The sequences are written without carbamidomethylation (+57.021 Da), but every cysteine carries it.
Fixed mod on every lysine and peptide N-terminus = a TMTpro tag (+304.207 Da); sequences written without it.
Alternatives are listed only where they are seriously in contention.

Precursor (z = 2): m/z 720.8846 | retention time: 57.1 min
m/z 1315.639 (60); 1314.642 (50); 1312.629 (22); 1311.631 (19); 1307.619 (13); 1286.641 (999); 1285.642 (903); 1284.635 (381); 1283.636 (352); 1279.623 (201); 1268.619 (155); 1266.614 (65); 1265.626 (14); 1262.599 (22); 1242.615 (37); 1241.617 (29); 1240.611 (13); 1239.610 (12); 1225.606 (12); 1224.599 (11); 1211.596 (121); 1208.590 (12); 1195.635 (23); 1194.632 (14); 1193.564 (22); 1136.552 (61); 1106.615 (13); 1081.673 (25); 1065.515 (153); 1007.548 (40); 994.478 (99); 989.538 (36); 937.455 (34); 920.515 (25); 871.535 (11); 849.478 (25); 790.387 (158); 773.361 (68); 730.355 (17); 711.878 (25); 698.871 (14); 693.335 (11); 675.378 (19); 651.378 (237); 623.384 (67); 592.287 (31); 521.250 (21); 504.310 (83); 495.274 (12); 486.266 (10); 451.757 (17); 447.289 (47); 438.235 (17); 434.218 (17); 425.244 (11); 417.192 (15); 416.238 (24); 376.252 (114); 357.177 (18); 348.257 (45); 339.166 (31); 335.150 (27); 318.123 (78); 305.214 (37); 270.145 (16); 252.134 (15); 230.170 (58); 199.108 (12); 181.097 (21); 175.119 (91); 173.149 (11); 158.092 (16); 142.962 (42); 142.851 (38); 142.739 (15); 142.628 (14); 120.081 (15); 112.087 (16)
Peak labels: y1 +R (175.119) | y2 +C (335.150) | y3 +V (434.218) | y4 +S (521.250) | y5 +A (592.287) | y6 +T (693.335) | y7 +P (790.387) | y8 +F (937.455) | y9 +G (994.478) | y10 +A (1065.515) | b1 +A (376.252) | b2 +A (447.289) | b3 +G (504.310) | b4 +F (651.378) | b6 +PT (849.478) | b7 +A (920.515) | b8 +S (1007.548) | b9 +V (1106.615) | y1-NH3 (158.092) | y2-NH3 (318.123) | y3-NH3 (417.192) | y7-NH3 (773.361) | b8-H2O (989.538) | a1 (348.257) | a4 (623.384) | precursor-H2O^2+ (711.878) | int(PTA-H2O) (252.134) | int(PTA) (270.145) | int(PTAS) (357.177) | imm R-NH3 (112.087) | imm F (120.081) | intact tag (305.214)
Putative peptide: AAGFPTASVCR (confidence 99%)
Modified residues: only the fixed ones | Chemical formula: C56[13C]7H102N16[15N]2O18S | Monoisotopic mass: 1439.7516 Da | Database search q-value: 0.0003 | Protein's organism: Mus musculus | Precursor neutral mass: 1439.755 Da | Stretches of unproven order: none

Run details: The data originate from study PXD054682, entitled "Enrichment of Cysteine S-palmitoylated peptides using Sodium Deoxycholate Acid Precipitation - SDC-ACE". Species listed for the study: Acyrthosiphon pisum and Mus musculus. Sample details: material: tissue membrane protein fraction (pooled TMT mix of six tissues); tmt channels: kidney, heart, brain, liver, brown adipose tissue, white adipose tissue (2 replicates each), tissue mixture; extract: SDC-ACE enriched de-palmitoylated peptides; method: TMTpro labelling, high pH RP fractionation, Orbitrap Exploris 480, HCD; fraction: high pH fraction 05. The digest was prepared with trypsin. Note that fragmentation was by HCD.